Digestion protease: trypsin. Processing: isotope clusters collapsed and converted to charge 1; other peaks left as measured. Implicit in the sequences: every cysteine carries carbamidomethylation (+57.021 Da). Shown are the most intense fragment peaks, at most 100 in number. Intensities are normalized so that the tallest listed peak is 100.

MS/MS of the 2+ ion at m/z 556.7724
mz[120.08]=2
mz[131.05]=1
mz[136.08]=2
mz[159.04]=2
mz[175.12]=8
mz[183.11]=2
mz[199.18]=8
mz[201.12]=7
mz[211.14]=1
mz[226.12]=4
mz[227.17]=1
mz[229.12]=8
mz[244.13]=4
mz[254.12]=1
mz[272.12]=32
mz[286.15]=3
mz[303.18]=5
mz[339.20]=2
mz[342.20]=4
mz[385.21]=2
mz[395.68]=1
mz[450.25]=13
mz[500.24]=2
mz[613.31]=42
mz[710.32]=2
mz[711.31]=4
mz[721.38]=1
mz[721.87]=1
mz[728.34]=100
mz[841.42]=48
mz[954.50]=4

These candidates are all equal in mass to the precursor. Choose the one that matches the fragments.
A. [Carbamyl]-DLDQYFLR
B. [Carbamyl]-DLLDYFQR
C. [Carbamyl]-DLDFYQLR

Answer: B, [Carbamyl]-DLLDYFQR.

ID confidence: probable
Marked peaks: 175.12 is y1 | 303.18 is y2 | 450.25 is y3 | 613.31 is y4 | 728.34 is y5 | 841.42 is y6 | 954.50 is y7 | 159.04 is b1 | 272.12 is b2 | 385.21 is b3 | 500.24 is b4 | 286.15 is y2-NH3 | 710.32 is y5-H2O | 711.31 is y5-NH3 | 254.12 is b2-H2O | 131.05 is a1 | 244.13 is a2 | 199.18 is internal LL-CO | 201.12 is internal LD-CO | 227.17 is internal LL | 229.12 is internal LD | 342.20 is internal LLD | 120.08 is immonium F | 136.08 is immonium Y